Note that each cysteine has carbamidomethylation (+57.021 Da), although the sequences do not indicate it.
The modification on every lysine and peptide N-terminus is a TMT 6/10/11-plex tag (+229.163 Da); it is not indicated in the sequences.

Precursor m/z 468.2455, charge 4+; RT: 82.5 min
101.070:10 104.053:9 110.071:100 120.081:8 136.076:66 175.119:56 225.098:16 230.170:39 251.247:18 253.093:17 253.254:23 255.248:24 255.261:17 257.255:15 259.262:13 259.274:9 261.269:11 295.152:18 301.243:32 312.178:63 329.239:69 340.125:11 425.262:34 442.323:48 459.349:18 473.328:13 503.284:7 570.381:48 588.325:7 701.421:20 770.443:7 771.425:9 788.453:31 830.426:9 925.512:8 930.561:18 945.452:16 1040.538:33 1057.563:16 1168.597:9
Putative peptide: VLQMSHDQNYLHR (confidence 0.99)
Theoretical neutral mass: 1868.9518 Da | Precursor mass error: +0.6 ppm | Matched intensity: 79% | Cleavages seen: 12 of 12 | Protein: Serine/threonine-protein phosphatase 2A regulatory subunit A (MGAL_10B028679, A0A8B6HB25) | Location: 487-499 | Protein's organism: Mytilus galloprovincialis | Precursor neutral mass: 1868.953 Da
Interpreted peaks:
imm Q 101.070
imm M 104.053
imm H 110.071
imm Y 136.076
y1 175.119
SH internal 225.098
whole tag 230.170
HD internal 253.093
y2-NH3 295.152
a1 301.243
y2 312.178
b1 329.239
SHD internal 340.125
y3 425.262
b2 442.323
b3 570.381
y4 588.325
b4 701.421
b5-H2O 770.443
b5-NH3 771.425
b5 788.453
y6 830.426
b6 925.512
y7 945.452
b7 1040.538
b8 1168.597

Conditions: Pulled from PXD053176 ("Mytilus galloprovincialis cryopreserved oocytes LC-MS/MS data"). Sample origin: Mytilus galloprovincialis. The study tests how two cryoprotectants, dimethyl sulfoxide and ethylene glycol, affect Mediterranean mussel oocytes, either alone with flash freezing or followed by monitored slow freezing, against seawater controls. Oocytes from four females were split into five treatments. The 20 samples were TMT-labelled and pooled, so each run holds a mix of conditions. Sample details: material: oocytes; multiplexed conditions: seawater control, DMSO 1.5 M, ethylene glycol 1.5 M, each cryoprotectant with flash freezing or monitored slow freezing; fraction: 5. Enzyme: trypsin. MS/MS acquired on LTQ Orbitrap Elite.